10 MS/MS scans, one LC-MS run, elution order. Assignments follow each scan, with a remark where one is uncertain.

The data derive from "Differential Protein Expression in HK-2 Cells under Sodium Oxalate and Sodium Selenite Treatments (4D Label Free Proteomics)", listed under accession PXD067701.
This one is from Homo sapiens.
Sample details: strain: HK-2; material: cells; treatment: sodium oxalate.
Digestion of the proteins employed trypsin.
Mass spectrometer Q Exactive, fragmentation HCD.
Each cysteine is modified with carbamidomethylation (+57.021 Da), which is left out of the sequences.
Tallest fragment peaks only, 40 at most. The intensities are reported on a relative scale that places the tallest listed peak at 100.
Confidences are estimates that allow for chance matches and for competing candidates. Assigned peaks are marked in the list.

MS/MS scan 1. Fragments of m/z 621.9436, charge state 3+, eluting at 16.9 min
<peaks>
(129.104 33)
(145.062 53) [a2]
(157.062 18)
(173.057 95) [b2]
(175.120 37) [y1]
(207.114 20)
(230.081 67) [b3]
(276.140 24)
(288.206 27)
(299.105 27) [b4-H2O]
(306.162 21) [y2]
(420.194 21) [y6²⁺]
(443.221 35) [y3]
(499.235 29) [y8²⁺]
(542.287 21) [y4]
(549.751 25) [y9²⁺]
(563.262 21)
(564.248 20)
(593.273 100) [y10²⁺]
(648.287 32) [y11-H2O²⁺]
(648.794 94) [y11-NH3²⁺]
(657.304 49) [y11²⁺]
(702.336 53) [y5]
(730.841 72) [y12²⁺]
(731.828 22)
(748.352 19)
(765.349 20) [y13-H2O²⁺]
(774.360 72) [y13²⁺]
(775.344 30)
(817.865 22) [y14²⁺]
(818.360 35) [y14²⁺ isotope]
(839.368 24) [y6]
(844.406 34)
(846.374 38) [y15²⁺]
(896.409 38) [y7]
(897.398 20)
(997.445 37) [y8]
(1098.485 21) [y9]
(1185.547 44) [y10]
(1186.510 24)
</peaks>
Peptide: DGGSSFQSTTGHCVHMR
Probability correct: 0.99
Calculated mass: 1862.7788 Da | Mass error: +16.2 ppm | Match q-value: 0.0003 | Organism: Homo sapiens

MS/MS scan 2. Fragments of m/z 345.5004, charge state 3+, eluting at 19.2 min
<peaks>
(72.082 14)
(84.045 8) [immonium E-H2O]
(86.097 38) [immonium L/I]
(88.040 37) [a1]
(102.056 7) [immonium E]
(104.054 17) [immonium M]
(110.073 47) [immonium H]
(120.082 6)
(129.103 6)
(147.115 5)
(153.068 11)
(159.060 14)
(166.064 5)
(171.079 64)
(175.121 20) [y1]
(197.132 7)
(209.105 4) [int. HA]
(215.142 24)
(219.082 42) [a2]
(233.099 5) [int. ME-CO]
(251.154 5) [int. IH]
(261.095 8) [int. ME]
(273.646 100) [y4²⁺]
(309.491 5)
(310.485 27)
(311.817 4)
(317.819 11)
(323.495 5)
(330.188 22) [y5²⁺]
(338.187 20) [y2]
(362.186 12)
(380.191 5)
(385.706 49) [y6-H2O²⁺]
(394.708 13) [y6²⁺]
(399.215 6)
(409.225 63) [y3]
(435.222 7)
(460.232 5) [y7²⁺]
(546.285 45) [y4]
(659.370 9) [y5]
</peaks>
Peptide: DMEIHAYR
Probability correct: 0.99
Calculated mass: 1033.4651 Da | Mass error: +13.8 ppm | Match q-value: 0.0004 | Organism: Homo sapiens

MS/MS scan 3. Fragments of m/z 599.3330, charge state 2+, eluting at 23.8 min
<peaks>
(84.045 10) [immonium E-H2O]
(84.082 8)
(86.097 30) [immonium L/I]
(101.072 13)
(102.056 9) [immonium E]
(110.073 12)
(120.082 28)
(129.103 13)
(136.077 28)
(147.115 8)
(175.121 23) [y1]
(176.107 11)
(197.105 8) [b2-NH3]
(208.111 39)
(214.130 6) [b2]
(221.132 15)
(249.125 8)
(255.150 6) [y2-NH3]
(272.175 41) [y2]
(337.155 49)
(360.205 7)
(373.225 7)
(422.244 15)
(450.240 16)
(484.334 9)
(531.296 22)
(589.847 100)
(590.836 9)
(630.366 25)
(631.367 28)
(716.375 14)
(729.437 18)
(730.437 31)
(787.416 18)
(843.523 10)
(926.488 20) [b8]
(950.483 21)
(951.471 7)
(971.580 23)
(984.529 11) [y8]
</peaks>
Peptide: GRPLEMIEPR
Probability correct: 0.60
Lower-ranked matches: anything else 0.40

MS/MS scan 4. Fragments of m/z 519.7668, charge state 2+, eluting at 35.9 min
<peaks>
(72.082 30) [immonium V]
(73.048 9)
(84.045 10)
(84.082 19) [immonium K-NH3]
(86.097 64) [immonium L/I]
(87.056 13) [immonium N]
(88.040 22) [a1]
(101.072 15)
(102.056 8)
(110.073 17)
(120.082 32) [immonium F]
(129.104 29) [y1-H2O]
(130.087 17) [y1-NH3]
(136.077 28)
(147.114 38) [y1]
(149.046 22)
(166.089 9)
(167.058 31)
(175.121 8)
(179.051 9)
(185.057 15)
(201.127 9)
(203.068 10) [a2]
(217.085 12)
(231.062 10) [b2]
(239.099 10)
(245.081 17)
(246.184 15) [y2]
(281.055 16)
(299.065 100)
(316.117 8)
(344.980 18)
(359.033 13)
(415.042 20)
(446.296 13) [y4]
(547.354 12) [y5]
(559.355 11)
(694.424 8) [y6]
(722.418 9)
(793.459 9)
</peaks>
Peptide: DDNFTSIVK
Probability correct: 0.99
Calculated mass: 1037.5029 Da | Mass error: +15.5 ppm | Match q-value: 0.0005

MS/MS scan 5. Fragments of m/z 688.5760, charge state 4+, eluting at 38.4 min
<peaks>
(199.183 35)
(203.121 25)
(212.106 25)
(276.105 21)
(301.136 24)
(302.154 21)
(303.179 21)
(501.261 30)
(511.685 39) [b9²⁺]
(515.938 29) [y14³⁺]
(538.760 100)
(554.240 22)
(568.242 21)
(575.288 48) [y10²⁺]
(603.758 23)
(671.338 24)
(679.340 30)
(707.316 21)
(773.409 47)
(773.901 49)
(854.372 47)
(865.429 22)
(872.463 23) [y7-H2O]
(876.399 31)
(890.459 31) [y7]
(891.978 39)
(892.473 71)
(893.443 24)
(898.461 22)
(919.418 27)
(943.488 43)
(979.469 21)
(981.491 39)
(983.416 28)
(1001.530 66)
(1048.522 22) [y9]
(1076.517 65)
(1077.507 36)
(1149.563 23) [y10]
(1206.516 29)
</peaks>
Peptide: DN(-17.03)GEFSHHDLAPALDTGTTEEDRLK
Probability correct: 0.35
Lower-ranked matches: anything else 0.65

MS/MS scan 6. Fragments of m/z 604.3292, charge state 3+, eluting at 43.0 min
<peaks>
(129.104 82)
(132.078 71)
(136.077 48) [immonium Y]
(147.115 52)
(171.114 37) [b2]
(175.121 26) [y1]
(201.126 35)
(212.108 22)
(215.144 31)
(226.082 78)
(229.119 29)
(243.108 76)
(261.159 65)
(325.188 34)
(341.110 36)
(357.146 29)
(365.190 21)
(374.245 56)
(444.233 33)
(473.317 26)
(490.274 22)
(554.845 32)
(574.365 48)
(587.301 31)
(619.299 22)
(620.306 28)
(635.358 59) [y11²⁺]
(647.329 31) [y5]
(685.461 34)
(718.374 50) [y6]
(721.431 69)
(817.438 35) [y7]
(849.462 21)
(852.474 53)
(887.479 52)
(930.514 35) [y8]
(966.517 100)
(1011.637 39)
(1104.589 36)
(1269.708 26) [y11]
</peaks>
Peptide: IGQNEPELLVAHAYTR
Probability correct: 0.90
Calculated mass: 1809.9373 Da | Mass error: +15.7 ppm | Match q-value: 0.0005 | Organism: Homo sapiens

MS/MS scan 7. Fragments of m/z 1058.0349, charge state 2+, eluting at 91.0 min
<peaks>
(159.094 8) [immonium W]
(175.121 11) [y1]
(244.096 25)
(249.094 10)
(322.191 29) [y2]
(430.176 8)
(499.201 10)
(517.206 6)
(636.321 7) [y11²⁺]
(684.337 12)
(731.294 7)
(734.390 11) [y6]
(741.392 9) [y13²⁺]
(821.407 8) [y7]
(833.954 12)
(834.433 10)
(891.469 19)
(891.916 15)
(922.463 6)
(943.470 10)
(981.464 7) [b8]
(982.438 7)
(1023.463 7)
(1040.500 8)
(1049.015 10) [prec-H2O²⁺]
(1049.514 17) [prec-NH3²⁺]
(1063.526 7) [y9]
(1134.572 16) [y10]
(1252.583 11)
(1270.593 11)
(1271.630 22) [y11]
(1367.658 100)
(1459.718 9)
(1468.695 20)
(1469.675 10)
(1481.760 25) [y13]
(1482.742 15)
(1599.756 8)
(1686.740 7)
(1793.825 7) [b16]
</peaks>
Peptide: WFN(+0.98)GQPIHAELSPVTDFR
Probability correct: 0.75
Lower-ranked matches: WFNGQ(+0.98)PIHAELSPVTDFR 0.05; anything else 0.20
Organism: Homo sapiens

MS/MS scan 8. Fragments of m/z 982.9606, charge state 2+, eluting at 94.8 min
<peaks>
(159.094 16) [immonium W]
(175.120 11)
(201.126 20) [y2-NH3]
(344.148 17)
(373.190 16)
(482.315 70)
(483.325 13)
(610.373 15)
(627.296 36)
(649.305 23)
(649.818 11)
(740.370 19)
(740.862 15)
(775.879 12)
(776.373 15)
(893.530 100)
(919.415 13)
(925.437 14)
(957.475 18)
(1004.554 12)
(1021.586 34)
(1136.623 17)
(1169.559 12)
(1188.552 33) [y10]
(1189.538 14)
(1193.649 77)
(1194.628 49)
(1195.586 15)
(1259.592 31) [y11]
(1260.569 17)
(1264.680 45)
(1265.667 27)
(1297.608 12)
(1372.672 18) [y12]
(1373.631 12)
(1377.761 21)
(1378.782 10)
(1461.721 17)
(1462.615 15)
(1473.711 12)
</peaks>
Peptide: GYEGWLAGYQMNFETAK
Probability correct: 0.60
Lower-ranked matches: SSSM(+15.99)FHIMKHNHYSSR 0.05; anything else 0.35

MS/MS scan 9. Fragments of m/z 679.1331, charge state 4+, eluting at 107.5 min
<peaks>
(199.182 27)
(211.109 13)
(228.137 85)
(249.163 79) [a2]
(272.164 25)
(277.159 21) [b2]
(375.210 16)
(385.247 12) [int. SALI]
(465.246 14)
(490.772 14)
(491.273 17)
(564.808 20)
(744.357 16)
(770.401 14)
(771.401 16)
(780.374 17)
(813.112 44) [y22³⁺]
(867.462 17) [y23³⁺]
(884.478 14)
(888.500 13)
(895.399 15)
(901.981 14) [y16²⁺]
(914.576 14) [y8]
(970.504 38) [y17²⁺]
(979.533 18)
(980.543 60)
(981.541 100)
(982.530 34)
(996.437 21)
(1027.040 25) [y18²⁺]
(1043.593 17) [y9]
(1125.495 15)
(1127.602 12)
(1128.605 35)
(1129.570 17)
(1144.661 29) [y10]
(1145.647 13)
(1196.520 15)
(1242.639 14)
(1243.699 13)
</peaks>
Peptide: IYSALILHDDEVTVTEDKINALIK
Probability correct: 0.80
Lower-ranked matches: anything else 0.20

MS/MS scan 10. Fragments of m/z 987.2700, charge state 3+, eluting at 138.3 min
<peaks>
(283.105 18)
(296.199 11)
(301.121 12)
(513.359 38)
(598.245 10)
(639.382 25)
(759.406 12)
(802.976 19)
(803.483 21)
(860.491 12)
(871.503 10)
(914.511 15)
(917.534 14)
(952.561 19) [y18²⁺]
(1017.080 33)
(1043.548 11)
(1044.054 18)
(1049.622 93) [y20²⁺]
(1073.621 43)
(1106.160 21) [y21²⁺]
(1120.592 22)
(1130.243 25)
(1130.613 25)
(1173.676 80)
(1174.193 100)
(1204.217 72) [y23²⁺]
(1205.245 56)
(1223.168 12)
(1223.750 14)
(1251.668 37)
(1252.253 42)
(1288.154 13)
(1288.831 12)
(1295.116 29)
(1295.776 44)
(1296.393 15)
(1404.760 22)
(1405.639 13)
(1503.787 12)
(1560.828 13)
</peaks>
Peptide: IITGPAPVLPPAALR(+28.03)TPTPAGPTIMPLIR
Probability correct: 0.25
Lower-ranked matches: anything else 0.75